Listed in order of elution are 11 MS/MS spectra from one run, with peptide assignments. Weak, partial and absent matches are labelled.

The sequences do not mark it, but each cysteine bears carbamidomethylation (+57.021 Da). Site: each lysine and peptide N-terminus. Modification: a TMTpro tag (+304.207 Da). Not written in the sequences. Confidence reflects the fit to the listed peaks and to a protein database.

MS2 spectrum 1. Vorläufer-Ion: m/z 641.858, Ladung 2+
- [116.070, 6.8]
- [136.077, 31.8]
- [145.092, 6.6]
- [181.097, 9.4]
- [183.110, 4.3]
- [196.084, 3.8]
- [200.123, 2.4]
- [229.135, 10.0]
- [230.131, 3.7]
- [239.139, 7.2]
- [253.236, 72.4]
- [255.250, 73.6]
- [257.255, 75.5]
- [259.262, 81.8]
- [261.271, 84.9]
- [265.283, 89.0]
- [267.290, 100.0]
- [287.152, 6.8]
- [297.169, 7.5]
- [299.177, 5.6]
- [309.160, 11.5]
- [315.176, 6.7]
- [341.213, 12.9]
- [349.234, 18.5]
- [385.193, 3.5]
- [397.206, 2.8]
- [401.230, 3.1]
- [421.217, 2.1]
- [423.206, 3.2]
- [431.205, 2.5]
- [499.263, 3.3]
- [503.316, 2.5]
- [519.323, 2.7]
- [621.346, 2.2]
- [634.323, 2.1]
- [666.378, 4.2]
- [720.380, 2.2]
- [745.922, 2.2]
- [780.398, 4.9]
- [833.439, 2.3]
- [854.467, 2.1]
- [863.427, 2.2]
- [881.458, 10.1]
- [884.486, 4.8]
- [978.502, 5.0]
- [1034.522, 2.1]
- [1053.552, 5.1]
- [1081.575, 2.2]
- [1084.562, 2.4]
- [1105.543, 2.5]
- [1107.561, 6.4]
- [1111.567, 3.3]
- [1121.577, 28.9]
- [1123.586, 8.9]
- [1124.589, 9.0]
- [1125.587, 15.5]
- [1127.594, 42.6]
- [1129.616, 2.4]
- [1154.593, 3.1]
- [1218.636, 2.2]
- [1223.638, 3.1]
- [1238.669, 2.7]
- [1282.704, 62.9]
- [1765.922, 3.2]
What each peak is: 1282.704: precursor; 136.077: immonium Y; 881.458: b5; 780.398: y6; 666.378: b3; 499.263: y4-NH3; 503.316: b2; 863.427: y7-H2O
Matches:
* PTYTNLNR (outside chance, 30%)

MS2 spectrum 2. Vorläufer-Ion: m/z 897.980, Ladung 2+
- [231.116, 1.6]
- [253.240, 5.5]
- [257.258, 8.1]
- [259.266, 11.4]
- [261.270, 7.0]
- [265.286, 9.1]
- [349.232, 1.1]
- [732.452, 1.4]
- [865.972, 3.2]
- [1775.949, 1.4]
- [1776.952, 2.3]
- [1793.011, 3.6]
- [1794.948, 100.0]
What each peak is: 1794.948: precursor; 732.452: b4
Matches:
* SLQVASTATSSGEPR (uncertain, 60%)

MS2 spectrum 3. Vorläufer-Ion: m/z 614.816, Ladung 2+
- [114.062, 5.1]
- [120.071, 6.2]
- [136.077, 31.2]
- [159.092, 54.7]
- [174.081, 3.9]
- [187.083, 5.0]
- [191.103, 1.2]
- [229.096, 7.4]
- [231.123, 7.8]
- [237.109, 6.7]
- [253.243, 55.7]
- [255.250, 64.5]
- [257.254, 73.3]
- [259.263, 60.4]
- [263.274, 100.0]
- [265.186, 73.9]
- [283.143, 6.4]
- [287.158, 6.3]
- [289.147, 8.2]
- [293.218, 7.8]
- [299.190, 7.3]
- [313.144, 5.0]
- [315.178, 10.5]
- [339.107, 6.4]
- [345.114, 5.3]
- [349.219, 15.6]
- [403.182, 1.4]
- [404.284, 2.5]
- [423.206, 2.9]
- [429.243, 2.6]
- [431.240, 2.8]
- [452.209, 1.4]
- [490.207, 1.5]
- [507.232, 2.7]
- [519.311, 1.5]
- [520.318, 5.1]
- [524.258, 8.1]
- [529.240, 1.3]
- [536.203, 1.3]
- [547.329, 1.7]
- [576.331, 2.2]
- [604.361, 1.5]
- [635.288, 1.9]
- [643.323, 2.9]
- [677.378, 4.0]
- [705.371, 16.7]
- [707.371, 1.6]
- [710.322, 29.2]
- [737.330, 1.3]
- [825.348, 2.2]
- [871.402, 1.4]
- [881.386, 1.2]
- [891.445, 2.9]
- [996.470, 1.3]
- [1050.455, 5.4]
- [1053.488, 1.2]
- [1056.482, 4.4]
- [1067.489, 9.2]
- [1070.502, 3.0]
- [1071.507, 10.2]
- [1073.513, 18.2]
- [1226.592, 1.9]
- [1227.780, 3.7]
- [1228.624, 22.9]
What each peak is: 159.092: immonium W; 136.077: immonium Y; 710.322: y5; 1228.624: precursor; 705.371: b4; 524.258: y3; 677.378: a4; 891.445: b5; 507.232: y3-NH3; 404.284: b1; 576.331: b3; 825.348: y6; 635.288: y4-H2O; 519.311: b2
Matches:
* VDGEWYR (uncertain, 45%)

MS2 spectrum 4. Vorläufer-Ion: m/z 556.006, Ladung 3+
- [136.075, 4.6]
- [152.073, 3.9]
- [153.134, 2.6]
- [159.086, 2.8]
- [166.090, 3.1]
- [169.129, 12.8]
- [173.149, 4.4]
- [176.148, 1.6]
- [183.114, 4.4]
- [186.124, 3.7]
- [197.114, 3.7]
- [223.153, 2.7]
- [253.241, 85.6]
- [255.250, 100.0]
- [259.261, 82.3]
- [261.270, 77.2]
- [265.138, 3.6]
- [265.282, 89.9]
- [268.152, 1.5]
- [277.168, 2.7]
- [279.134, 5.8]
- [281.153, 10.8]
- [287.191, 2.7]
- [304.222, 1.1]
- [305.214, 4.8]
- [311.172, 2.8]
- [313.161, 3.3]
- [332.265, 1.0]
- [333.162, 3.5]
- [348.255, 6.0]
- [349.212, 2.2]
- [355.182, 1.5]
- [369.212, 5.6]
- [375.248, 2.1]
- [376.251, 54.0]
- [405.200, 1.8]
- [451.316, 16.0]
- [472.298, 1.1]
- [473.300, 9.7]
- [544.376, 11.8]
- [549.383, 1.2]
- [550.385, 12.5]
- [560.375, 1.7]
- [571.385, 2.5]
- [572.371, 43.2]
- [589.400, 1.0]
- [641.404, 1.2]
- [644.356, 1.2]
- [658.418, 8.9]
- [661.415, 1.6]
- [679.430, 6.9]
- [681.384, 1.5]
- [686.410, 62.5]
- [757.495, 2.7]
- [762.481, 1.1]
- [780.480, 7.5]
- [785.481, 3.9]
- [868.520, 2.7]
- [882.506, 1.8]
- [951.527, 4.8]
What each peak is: 686.410: b4; 376.251: b1; 572.371: b3; 451.316: y1; 550.385: y2; 544.376: a3; 473.300: b2; 658.418: a4; 780.480: y4; 679.430: y3; 348.255: a1; 305.214: tag ion; 785.481: b5; 311.172: internal PVN; 868.520: b6-H2O; 661.415: y3-H2O
Matches:
* APVNVTTEVK (secure, 99%)

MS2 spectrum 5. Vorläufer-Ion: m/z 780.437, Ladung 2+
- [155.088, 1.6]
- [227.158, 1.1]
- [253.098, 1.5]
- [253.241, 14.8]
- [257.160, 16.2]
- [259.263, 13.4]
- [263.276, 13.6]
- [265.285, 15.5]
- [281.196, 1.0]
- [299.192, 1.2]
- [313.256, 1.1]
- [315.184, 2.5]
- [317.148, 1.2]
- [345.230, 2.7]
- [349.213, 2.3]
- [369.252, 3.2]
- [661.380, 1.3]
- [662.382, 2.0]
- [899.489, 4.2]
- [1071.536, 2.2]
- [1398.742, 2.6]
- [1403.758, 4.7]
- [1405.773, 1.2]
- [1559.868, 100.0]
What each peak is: 1559.868: precursor; 899.489: y9; 1071.536: y11; 661.380: b4
Matches:
* AIGDLASAEVGPR (uncertain, 60%)

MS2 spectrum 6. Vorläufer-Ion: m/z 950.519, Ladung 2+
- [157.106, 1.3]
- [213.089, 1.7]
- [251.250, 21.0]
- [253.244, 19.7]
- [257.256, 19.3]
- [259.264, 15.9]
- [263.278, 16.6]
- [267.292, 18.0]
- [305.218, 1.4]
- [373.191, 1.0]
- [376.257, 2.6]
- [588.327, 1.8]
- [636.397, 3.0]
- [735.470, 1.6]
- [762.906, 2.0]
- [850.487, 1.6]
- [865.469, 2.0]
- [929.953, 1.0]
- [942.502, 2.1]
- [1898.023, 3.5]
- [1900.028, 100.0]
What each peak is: 1900.028: precursor; 636.397: y3; 376.257: b1; 762.906: y11(2+); 588.327: b3; 735.470: y4; 850.487: y5
Matches:
* APDYDALDVANK (probable, 90%)

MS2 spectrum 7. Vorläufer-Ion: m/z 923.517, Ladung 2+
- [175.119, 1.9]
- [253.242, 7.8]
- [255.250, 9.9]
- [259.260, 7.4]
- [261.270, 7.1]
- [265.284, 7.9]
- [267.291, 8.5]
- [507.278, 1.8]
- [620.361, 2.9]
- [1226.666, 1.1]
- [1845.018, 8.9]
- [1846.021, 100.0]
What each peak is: 1846.021: precursor; 620.361: b3; 175.119: y1; 507.278: b2; 1226.666: y11
Matches:
* SDIPETVPLSTINR (uncertain, 60%)

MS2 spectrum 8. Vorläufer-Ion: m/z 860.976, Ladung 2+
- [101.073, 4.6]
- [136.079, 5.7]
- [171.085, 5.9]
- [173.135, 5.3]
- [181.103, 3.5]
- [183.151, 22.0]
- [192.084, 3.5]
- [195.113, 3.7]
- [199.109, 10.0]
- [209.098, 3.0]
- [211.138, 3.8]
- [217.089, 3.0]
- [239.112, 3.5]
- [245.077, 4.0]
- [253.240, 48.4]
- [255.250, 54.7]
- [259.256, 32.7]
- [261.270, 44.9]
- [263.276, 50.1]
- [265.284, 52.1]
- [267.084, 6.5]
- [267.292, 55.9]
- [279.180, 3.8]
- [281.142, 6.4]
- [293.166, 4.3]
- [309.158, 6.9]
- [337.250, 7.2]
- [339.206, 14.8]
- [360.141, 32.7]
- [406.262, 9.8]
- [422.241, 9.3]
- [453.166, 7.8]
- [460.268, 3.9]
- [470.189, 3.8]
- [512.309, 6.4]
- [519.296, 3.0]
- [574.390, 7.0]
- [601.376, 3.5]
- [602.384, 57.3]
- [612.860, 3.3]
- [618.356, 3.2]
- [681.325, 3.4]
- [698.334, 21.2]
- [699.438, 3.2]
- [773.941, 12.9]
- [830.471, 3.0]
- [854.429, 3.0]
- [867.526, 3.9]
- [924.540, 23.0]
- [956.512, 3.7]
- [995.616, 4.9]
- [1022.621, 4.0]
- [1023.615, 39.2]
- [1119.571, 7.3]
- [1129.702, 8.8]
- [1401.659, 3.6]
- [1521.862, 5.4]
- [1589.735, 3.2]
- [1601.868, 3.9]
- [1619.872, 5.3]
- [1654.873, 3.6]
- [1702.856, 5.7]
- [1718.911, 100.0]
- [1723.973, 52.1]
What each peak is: 602.384: b3; 1023.615: b8; 360.141: y3; 924.540: b7; 698.334: y6; 406.262: b1; 422.241: internal PPAGV; 1119.571: y11; 574.390: a3; 995.616: a8; 245.077: y2-H2O; 867.526: b6; 470.189: y4-H2O; 699.438: b4; 854.429: y8; 519.296: internal PVPPAG
Matches:
* TPVPPAGVPLQPED (secure, 99%)

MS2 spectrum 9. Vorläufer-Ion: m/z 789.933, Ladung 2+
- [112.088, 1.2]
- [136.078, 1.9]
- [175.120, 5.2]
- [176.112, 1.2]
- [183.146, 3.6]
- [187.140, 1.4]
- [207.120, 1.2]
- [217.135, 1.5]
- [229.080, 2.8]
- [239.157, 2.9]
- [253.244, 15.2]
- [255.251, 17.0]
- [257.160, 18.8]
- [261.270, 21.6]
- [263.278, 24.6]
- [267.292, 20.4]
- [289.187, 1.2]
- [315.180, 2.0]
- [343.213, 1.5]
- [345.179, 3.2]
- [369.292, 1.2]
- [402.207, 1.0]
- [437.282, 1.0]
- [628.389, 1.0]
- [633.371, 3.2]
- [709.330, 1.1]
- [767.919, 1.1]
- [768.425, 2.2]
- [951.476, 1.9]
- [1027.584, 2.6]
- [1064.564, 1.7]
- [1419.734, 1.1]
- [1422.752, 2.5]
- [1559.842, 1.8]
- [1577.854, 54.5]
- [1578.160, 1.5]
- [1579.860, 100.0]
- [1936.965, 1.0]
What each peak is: 1577.854: precursor; 175.120: y1; 1027.584: y9; 951.476: b6; 1064.564: b7; 112.088: immonium R-NH3
Matches:
* MDASLEIPLER as its M+1 isotope (favoured, 70%)

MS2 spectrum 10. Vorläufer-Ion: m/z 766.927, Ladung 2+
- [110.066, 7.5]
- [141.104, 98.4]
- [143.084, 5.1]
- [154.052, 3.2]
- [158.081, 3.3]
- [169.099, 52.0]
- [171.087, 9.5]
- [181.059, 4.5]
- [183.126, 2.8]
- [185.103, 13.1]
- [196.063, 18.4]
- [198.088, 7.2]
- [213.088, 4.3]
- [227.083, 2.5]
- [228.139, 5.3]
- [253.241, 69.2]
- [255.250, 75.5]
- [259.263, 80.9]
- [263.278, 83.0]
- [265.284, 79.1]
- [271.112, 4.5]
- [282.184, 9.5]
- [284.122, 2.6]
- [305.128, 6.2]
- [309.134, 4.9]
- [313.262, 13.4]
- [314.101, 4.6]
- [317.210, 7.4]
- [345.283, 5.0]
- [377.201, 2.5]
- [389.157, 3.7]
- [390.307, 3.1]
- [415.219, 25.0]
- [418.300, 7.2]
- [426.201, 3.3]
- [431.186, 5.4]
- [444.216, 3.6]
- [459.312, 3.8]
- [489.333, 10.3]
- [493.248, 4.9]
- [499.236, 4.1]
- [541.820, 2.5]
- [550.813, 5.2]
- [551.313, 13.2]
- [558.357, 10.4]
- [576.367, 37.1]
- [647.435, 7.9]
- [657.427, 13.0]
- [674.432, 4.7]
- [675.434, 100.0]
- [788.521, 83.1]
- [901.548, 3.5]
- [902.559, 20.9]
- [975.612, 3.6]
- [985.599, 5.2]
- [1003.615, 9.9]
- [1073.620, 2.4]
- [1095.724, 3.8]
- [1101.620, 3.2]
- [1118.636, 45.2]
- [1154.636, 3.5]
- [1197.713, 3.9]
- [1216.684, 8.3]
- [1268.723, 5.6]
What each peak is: 675.434: b4; 788.521: b5; 1118.636: b8; 576.367: b3; 415.219: y4; 902.559: b6; 657.427: b4-H2O; 558.357: b3-H2O; 489.333: b2; 1003.615: b7; 418.300: b1; 1268.723: b10-H2O; 985.599: b7-H2O; 975.612: a7; 1101.620: b8-NH3; 390.307: a1; 284.122: internal DPA
Matches:
* LASVLNTDPALD (secure, 99%)

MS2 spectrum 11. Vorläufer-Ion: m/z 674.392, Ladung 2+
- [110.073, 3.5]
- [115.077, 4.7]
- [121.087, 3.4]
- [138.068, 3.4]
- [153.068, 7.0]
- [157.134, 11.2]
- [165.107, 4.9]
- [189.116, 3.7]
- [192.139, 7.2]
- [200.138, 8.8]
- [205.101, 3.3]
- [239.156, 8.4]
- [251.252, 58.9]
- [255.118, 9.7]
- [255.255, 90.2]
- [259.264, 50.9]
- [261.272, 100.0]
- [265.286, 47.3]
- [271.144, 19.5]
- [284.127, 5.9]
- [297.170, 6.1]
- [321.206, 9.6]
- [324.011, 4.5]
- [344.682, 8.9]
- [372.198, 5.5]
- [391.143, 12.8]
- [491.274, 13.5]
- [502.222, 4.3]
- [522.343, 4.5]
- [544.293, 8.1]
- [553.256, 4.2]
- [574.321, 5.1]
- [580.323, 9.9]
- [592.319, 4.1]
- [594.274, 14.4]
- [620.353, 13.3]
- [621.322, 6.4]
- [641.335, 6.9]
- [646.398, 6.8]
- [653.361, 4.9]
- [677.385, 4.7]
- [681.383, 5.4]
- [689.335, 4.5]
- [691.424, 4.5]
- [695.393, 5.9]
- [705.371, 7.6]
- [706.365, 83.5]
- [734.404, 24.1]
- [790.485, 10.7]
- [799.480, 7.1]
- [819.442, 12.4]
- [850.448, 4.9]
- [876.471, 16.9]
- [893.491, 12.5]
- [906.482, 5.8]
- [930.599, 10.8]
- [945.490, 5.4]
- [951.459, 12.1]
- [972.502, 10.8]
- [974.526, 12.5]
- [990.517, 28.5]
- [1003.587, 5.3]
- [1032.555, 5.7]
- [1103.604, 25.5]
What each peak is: 706.365: b4; 990.517: b7; 1103.604: b8; 876.471: b6; 491.274: b2; 819.442: b5; 972.502: b7-H2O; 574.321: b3-H2O; 689.335: b4-NH3; 592.319: b3
Matches:
* ADTNLGNILL (secure, 99%)

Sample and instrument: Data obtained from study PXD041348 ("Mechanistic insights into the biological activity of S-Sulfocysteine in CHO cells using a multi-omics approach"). The sample originates from Cricetulus griseus. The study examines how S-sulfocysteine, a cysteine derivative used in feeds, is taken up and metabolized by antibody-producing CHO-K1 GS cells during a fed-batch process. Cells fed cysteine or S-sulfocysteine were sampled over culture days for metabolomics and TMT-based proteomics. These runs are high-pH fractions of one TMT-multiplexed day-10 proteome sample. Sample details: run type: fraction series; strain: CHO-K1 GS; material: cells; extract: tryptic peptides, high pH reversed-phase fraction; fraction: fraction 2. Enzyme used for proteolysis: trypsin. Analysis was carried out on timsTOF Pro.